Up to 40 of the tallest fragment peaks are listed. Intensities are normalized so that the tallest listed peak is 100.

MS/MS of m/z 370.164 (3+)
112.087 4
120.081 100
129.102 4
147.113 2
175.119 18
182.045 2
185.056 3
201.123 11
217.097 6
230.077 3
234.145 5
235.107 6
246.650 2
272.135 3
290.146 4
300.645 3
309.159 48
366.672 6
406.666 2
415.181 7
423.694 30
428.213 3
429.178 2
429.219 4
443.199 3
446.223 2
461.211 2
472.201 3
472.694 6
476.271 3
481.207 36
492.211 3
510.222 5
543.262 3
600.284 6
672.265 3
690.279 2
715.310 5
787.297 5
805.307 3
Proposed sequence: FDNN[+0.9840]GNRDR, 0.99
Modifications: deamidation on N4
Share of listed intensity explained: 81%
Backbone bonds with an ion: 6 of 8
Protein match: Protein kinase C beta type (PRKCB, P05771)
Residues: 328-336
Order not fixed by the main ion series: G5-R7
Explained peaks:
* 112.087 = immonium R-17
* 120.081 = immonium F
* 175.119 = y1
* 230.077 = internal DN
* 235.107 = a2
* 272.135 = y2-18
* 290.146 = y2
* 300.645 = y5-17^2
* 309.159 = y5^2
* 366.672 = y6^2
* 415.181 = y7-17^2
* 423.694 = y7^2
* 429.219 = y3-17
* 443.199 = internal N[+0.9840]GNR
* 472.201 = y8-18^2
* 472.694 = y8-17^2
* 481.207 = y8^2
* 543.262 = y4-17
* 600.284 = y5-17
* 715.310 = y6-17

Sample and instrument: The sample analysed here came from Homo sapiens. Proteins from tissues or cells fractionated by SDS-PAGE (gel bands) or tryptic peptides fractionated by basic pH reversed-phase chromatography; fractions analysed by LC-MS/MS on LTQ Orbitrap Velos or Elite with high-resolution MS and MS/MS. Sample details: clinical group: histologically normal; time: adult; material: CD8+ T cells; extract: SDS-PAGE gel protein fractionation; method: gel fractionation, LTQ Orbitrap Elite; fraction: 10. Cleavage enzyme: trypsin. Precursors were fragmented using HCD.